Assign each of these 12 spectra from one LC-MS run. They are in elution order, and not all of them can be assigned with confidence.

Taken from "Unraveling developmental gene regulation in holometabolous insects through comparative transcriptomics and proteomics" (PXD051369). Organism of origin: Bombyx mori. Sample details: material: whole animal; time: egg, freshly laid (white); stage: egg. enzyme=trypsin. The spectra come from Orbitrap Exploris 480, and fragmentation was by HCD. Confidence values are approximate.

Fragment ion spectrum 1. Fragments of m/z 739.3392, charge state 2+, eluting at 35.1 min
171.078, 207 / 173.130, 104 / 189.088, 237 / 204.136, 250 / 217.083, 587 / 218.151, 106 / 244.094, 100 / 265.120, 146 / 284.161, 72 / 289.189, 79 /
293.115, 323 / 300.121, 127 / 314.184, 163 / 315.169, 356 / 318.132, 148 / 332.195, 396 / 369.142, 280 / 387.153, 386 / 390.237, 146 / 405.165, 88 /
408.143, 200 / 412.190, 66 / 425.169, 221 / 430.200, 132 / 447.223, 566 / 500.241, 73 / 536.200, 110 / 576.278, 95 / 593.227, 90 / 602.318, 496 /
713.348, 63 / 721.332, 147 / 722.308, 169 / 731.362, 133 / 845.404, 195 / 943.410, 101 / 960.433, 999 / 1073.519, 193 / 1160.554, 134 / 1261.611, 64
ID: TDTSIN(deam)NEPDTAAK - very likely; else TDTSINN(deam)EPDTAAK - long shot
The site of the modification is ambiguous.
Molecular formula: C59H96N16O28 | Precursor error: +4.0 ppm | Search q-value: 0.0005
Marked peaks (top candidate): y2 218.15; y3 289.19; y4 390.24; y6 602.32; y7 731.36; y8 845.40; y9 960.43; y10 1073.52; y11 1160.55; b2 217.08; b3 318.13; b4 405.17; y7-H2O 713.35; y9-NH3 943.41; b3-H2O 300.12; b4-H2O 387.15; b5-H2O 500.24; a2 189.09; int. NE 244.09; int. SIN(deam)N 430.20

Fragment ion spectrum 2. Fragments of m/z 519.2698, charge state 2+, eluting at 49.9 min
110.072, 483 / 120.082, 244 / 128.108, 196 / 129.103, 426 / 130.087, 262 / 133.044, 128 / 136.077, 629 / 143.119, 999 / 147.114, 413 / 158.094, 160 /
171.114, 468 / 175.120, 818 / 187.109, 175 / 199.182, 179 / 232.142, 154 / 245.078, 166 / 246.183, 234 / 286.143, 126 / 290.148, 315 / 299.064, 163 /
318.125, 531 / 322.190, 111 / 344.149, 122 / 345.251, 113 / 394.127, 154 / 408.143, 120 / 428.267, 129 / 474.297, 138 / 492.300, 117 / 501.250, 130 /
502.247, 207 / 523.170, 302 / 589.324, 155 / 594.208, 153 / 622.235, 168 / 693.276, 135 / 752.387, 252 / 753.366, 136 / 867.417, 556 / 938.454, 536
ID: VADYDEVVK - very likely
Molecular formula: C46H72N10O17 | Precursor error: +16.7 ppm | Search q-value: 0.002
Marked peaks: y1 147.11; y2 246.18; y3 345.25; y4 474.30; y5 589.32; y6 752.39; y7 867.42; y8 938.45; b2 171.11; b3 286.14; b6 693.28; y1-H2O 129.10; y1-NH3 130.09; a2 143.12; int. DE 245.08; int. DEV 344.15; int. DYD 394.13; int. YDE 408.14; int. DYDE 523.17; imm Y 136.08

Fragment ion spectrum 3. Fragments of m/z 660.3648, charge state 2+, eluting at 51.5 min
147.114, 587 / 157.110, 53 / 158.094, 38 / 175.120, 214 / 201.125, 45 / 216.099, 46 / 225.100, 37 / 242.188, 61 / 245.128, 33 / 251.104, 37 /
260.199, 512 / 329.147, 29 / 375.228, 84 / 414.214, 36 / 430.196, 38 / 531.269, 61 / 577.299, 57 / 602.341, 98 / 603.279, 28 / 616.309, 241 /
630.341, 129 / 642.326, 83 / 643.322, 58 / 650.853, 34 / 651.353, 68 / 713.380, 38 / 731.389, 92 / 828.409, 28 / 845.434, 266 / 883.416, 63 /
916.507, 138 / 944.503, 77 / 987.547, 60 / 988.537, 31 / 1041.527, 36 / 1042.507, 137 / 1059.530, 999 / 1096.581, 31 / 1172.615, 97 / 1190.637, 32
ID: RPNYVTNVDLK at M+1 - near certain
Molecular formula: C58H95N17O18 | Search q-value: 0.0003
Marked peaks: y1 147.11; y2 260.20; y3 375.23; b4 531.27; b5 630.34; b6 731.39; b7 845.43; b8 944.50; b9 1059.53; b10 1172.62; y2-H2O 242.19; b6-H2O 713.38; b7-NH3 828.41; b7-H2O^2 414.21; b9-H2O 1041.53; b9-NH3 1042.51; a5 602.34; a8 916.51; p-H2O^2 650.85; p-NH3^2 651.35; int. VT 201.13; int. TN 216.10; int. NVD 329.15; int. TNVD 430.20

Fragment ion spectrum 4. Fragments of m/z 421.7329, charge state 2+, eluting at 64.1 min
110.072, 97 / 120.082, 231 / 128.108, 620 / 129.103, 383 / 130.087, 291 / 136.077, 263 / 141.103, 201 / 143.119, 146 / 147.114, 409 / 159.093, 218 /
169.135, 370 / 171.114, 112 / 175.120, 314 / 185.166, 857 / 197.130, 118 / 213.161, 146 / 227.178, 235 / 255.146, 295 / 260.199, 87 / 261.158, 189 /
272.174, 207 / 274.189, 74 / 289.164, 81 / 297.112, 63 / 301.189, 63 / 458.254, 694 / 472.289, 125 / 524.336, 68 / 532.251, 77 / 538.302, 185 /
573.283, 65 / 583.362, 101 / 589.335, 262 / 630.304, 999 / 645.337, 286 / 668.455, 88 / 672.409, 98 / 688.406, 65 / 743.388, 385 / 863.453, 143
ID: VLGDWPR - near certain
Molecular formula: C39H59N11O10 | Precursor error: +7.8 ppm | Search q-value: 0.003
Marked peaks: y1 175.12; y2 272.17; y3 458.25; y4 573.28; y5 630.30; y6 743.39; b2 213.16; y2-NH3 255.15; a2 185.17; int. LG-CO 143.12; int. LG 171.11; imm W 159.09

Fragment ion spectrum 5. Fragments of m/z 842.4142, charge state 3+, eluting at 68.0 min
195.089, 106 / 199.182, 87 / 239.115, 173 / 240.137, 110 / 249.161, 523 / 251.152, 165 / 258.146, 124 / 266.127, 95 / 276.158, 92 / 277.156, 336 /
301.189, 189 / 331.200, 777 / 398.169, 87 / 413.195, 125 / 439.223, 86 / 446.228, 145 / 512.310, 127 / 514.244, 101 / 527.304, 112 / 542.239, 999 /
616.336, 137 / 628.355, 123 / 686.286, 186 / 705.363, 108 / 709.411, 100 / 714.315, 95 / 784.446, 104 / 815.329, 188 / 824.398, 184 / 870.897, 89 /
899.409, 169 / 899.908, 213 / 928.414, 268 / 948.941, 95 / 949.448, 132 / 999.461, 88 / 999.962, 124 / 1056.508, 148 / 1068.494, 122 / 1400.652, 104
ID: YIIHTVGPQDGSAEKLESC(cam)YEK at M+1 - near certain
Molecular formula: C110H170N28O38S | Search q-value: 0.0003
Marked peaks: y2 276.16; y3 439.22; y5 686.29; y6 815.33; y7 928.41; y8 1056.51; y12 1400.65; y15^2 870.90; y16^2 899.41; y17^2 948.94; y18^2 999.46; b2 277.16; b4 527.30; b5 628.36; b7 784.45; y2-H2O 258.15; b6-H2O 709.41; a2 249.16; int. HT 239.12; int. IH 251.15; int. GPQD 398.17; y16^2 13C 899.91; y17^2 13C 949.45; y18^2 13C 999.96

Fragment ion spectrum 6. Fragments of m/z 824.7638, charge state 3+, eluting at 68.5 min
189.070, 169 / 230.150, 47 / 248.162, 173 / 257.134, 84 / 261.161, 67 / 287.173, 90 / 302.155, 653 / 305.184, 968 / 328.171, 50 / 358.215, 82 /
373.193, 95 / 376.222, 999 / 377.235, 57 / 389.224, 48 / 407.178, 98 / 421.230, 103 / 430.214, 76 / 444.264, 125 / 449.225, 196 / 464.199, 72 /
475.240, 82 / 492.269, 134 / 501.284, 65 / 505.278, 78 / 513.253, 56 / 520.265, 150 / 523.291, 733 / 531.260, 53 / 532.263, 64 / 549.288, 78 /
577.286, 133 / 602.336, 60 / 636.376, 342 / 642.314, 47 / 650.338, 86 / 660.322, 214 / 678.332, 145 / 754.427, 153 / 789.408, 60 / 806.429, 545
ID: KAEPTAEGATPTYTGAAVPLGSQPR at M+2 - long shot
Marked peaks: y7 754.43; y13-NH3^2 650.34

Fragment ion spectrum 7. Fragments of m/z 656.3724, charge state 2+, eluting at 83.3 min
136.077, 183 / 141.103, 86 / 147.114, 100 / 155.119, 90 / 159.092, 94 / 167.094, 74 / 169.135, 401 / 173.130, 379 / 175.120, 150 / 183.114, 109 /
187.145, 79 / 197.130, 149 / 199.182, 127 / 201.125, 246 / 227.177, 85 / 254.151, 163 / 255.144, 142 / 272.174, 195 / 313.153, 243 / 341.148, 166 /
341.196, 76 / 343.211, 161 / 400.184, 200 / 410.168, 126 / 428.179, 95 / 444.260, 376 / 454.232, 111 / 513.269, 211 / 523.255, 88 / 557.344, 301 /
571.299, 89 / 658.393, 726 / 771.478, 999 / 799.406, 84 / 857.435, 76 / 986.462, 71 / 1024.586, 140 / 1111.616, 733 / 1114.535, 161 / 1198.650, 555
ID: LSSD(-h2o)GVLTITAPR - very likely
Molecular formula: C57H98N16O19 | Precursor error: +8.3 ppm | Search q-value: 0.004
Marked peaks: y1 175.12; y2 272.17; y3 343.21; y4 444.26; y5 557.34; y6 658.39; y7 771.48; y10 1024.59; y11 1111.62; y12 1198.65; b2 201.13; y2-NH3 255.14; b2-H2O 183.11; b6-H2O 523.26; a2 173.13; int. SD(-h2o)GV 341.15

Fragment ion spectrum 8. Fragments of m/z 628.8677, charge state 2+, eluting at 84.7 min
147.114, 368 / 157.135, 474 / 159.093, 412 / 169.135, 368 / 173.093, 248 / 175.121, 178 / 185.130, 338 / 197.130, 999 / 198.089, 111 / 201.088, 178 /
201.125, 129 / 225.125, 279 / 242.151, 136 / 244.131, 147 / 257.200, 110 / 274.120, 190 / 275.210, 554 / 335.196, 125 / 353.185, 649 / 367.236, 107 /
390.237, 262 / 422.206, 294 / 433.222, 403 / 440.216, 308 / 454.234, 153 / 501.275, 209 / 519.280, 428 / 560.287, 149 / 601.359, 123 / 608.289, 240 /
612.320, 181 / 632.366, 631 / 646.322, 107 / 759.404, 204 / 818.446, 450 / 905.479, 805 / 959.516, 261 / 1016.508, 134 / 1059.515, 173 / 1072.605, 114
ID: AIISLLQNEQK - near certain
Molecular formula: C55H97N15O18 | Precursor error: +5.8 ppm | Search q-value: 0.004
Marked peaks: y1 147.11; y5 646.32; y6 759.40; y8 959.52; y9 1072.61; b2 185.13; b4-H2O 367.24; a2 157.14

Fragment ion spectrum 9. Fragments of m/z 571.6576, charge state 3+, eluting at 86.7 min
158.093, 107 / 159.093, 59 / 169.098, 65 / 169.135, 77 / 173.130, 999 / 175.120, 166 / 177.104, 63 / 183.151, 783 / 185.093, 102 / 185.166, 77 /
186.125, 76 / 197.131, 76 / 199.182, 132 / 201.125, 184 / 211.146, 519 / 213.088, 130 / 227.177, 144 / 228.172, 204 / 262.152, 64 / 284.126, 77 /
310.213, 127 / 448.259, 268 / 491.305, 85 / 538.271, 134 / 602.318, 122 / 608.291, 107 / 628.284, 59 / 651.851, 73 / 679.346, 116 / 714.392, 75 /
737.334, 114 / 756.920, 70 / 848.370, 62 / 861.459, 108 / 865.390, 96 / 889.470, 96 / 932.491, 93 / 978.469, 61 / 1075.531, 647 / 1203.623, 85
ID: SLPIVKPLQEC(cam)PGFK - near certain
Molecular formula: C79H129N19O21S | Precursor error: +10.4 ppm | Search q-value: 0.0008
Marked peaks: y4 448.26; y5 608.29; y6 737.33; y7 865.39; y8 978.47; y9 1075.53; y9^2 538.27; y10 1203.62; y10^2 602.32; y11^2 651.85; y13^2 756.92; b2 201.13; y7-NH3 848.37; a2 173.13; int. LP-CO 183.15; int. LP 211.15; int. VK 228.17; int. PIV 310.21; int. PLQEC(cam) 628.28

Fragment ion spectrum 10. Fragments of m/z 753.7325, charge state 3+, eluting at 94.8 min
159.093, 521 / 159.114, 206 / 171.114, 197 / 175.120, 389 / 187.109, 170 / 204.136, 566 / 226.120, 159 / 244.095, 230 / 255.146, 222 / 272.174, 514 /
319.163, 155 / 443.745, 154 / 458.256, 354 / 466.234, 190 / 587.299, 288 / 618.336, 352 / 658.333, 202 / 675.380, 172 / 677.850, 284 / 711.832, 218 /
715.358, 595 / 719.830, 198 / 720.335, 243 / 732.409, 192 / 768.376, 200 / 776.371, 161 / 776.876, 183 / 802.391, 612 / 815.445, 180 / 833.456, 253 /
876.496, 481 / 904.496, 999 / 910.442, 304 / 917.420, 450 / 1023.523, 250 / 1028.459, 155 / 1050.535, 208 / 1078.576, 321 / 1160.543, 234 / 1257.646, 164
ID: RLYVAETAPPHIMVVDFDGK at M+1 - very likely
Molecular formula: C103H160N26O29S | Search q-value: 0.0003
Marked peaks: y2 204.14; y3 319.16; y4 466.23; y8 910.44; y9 1023.52; y11 1257.65; y12^2 677.85; b6 732.41; b7 833.46; b8 904.50; b11^2 618.34; y2-NH3 187.11; b7-H2O 815.45; b8-H2O^2 443.75; a8 876.50

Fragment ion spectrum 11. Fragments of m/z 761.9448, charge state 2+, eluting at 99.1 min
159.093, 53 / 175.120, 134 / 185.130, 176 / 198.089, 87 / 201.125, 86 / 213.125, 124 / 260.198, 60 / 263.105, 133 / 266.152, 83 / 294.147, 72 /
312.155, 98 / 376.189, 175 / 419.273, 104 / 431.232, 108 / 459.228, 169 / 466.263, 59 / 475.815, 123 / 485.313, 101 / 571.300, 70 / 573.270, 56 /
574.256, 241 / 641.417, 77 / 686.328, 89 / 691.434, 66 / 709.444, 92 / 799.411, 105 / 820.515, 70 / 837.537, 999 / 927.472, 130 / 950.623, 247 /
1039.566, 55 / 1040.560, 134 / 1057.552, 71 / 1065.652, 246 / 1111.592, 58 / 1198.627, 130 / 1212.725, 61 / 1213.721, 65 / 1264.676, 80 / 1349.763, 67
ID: QS(-h2o)LFDLPVRPGAIK - very likely
Molecular formula: C71H115N19O18 | Precursor error: +5.4 ppm | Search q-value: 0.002
Marked peaks: y2 260.20; y5 485.31; y6 641.42; y8 837.54; y8^2 419.27; y9 950.62; y9^2 475.82; y10 1065.65; y11 1212.73; b2 198.09; b5 573.27; y8-NH3 820.52; b3-NH3 294.15; int. AI 185.13; int. FD 263.11; int. LFD 376.19; y11 13C 1213.72

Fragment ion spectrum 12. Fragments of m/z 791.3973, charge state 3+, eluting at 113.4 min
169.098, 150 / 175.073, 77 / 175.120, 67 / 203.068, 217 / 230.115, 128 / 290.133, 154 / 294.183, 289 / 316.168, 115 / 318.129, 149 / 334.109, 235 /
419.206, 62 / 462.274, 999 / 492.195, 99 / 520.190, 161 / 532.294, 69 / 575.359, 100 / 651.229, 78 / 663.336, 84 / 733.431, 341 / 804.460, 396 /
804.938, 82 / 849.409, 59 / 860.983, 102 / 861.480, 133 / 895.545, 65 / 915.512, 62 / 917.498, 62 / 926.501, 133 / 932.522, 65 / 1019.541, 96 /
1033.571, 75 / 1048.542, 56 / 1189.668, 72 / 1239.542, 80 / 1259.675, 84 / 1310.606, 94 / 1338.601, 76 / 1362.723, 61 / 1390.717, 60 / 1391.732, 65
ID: SDMWMIFRDGVTQAGTLPAFK at M+1 - near certain
Molecular formula: C107H163N27O30S2 | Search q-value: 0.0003
Marked peaks: y2 294.18; y4 462.27; y5 575.36; y7 733.43; y8 804.46; y9 932.52; y10 1033.57; y12 1189.67; y16^2 860.98; y17^2 926.50; y18^2 1019.54; b2 203.07; b3 334.11; b4 520.19; b5 651.23; b10 1239.54; b11 1338.60; y9-NH3 915.51; y17-H2O^2 917.50; a2 175.07; a4 492.20; a11 1310.61; int. PA 169.10; int. TQ 230.12; int. MW-CO 290.13; int. PAF 316.17; int. MW 318.13; int. FRD 419.21; int. IFRD 532.29; y16^2 13C 861.48